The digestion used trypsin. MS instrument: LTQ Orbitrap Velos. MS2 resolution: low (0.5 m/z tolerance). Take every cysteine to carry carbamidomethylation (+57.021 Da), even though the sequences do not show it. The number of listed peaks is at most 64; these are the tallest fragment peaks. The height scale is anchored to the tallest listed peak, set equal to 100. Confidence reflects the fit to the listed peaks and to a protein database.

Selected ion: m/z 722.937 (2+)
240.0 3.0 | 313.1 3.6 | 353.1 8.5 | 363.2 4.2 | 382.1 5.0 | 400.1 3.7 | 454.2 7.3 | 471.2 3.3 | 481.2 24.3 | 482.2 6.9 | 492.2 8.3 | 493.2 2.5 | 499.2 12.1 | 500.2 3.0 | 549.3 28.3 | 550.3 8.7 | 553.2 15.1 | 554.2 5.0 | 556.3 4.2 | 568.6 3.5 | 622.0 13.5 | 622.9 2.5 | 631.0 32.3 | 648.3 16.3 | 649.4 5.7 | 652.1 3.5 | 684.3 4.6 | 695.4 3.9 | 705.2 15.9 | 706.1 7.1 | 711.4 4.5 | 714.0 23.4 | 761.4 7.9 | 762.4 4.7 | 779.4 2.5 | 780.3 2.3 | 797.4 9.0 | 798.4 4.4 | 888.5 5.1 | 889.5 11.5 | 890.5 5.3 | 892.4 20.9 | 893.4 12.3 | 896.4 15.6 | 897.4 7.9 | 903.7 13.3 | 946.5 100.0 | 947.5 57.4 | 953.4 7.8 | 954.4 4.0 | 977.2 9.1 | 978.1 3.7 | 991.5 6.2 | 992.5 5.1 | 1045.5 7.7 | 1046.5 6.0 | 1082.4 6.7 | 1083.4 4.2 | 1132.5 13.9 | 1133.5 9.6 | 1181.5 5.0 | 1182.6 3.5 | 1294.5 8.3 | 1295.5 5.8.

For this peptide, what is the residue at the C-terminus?
It is lysine (K).

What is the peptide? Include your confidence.
#1 ALQSVGQIVGEVLK[Label:2H(4)]: 99%

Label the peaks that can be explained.
313.1 (b3) | 363.2 (y3) | 382.1 (b4-H2O) | 400.1 (b4) | 471.2 (a5) | 481.2 (b5-H2O) | 492.2 (y4) | 493.2 (y4 M+1) | 499.2 (b5) | 500.2 (b5 M+1) | 549.3 (y5) | 550.3 (y5 M+1) | 556.3 (b6) | 631.0 (y12^2) | 648.3 (y6) | 649.4 (y6 M+1) | 684.3 (b7) | 714.0 (precursor-H2O^2) | 761.4 (y7) | 762.4 (y7 M+1) | 779.4 (b8-H2O) | 797.4 (b8) | 798.4 (b8 M+1) | 889.5 (y8) | 890.5 (y8 M+1) | 896.4 (b9) | 897.4 (b9 M+1) | 946.5 (y9) | 947.5 (y9 M+1) | 953.4 (b10) | 954.4 (b10 M+1) | 1045.5 (y10) | 1046.5 (y10 M+1) | 1082.4 (b11) | 1083.4 (b11 M+1) | 1132.5 (y11) | 1133.5 (y11 M+1) | 1181.5 (b12) | 1182.6 (b12 M+1) | 1294.5 (b13) | 1295.5 (b13 M+1)

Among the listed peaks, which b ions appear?
b3, b4, b5, b6, b7, b8, b9, b10, b11, b12 and b13.

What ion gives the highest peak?
The signal at m/z 946.5 corresponds to y9, namely the last 9 residues (GQIVGEVLK), charge 1+.

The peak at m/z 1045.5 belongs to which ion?
It is y10 at m/z 1045.5: the last 10 residues (VGQIVGEVLK), charge 1+.

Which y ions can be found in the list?
y3, y4, y5, y6, y7, y8, y9, y10, y11 and y12.